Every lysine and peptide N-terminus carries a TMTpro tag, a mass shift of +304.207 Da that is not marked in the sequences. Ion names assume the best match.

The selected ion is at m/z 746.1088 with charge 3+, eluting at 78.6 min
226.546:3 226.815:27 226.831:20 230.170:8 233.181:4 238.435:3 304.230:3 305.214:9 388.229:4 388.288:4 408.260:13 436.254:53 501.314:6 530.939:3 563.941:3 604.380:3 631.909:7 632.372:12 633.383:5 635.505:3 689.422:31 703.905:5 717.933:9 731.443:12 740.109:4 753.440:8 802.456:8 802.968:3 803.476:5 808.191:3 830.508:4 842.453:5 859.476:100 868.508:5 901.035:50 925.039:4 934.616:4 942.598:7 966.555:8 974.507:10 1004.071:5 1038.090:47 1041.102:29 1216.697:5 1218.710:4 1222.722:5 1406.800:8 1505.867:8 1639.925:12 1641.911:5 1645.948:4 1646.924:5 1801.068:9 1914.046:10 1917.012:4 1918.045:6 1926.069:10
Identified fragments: 305.21 [intact tag] | 388.23 [y3+] | 408.26 [a1+] | 436.25 [b1+] | 501.31 [y4+] | 604.38 [a3+] | 631.91 [b6++] | 632.37 [b3+] | 689.42 [b7++] | 703.91 [y10++] | 717.93 [b8++] | 731.44 [b4+] | 740.11 [prec-H2O+++] | 753.44 [y11++] | 802.46 [y7+] | 802.97 [y12++] | 803.48 [y12++ iso1] | 830.51 [b5+] | 842.45 [y8-NH3+] | 859.48 [y8+] | 868.51 [b11++] | 901.04 [y14++] | 925.04 [b12++] | 942.60 [int. PVVVKD] | 974.51 [y9+] | 1406.80 [y10+] | 1505.87 [y11+] | 1801.07 [y14+]
Leading candidate: MPVVVKDGPGFLVNR [0.99]
Elemental formula: C90[13C]14H172N22[15N]4O25S; Mass error: -0.6 ppm; From protein: enoyl-CoA hydratase (Bd1836, Q6MM12); Protein positions: 492-506; Taxon: Bdellovibrio bacteriovorus; Observed mass: 2235.305 Da; Residues whose order the peaks leave open: P2-V3, P9-F11, V13-R15

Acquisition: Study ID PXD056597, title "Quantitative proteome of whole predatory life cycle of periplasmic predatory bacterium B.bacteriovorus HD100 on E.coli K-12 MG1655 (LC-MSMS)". Biological source: Bdellovibrio bacteriovorus HD100. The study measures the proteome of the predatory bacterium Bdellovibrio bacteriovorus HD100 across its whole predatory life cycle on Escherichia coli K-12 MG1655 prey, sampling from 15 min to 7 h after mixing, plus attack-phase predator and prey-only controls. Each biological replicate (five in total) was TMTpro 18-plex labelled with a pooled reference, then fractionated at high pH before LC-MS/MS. Recorded for this sample: strain: HD100 and K-12 MG1655; material: cell pellet; genotype: wild type; medium: Ca/HEPES buffer. Digested with trypsin. Data acquired on Orbitrap Fusion Lumos.